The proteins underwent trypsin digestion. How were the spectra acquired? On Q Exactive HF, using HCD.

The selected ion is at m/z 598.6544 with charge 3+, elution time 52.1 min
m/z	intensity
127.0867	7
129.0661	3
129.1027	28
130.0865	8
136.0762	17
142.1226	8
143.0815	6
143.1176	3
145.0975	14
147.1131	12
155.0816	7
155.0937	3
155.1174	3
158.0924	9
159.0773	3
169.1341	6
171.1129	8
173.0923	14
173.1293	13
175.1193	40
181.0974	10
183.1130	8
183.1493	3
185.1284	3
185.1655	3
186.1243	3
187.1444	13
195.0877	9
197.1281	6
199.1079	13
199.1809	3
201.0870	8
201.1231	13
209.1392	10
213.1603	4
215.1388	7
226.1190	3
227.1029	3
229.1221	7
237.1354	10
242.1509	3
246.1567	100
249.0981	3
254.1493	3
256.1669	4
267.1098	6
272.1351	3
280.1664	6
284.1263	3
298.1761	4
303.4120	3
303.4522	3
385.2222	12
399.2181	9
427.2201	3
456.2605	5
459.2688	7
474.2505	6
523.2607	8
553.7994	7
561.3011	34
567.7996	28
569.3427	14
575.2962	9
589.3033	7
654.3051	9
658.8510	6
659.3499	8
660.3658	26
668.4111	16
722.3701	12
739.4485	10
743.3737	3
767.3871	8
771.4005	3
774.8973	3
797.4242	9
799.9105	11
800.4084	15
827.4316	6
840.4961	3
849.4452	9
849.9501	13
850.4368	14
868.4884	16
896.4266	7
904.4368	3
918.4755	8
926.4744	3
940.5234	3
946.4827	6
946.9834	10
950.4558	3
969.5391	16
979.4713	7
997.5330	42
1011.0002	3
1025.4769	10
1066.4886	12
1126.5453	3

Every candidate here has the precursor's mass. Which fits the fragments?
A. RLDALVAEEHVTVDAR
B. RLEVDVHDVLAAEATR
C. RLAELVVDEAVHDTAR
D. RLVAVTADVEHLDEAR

(A)

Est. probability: 99%
Interpreted peaks: b2-NH3²⁺ 127.0867, internal VA-CO 143.1176, y1-NH3 158.0924, internal VA 171.1129, internal AE-CO 173.0923, internal VT-CO 173.1293, y1 175.1193, y3²⁺ 181.0974, internal VT-H2O 183.1130, internal AL 185.1284, internal LV-CO 185.1655, internal AE 201.0870, internal VT 201.1231, internal HV-CO 209.1392, internal LV 213.1603, internal HV 237.1354, y2 246.1567, internal EH-H2O 249.0981, internal EH 267.1098, b3 385.2222, y7²⁺ 399.2181, b4 456.2605, y5 561.3011, b10²⁺ 567.7996, b5 569.3427, b12-H2O²⁺ 658.8510, b12-NH3²⁺ 659.3499, y6 660.3658, b6 668.4111, b7 739.4485, b14²⁺ 774.8973, y7 797.4242, a8 840.4961, b8 868.4884, y8 926.4744, a9 969.5391, b9 997.5330, y10 1126.5453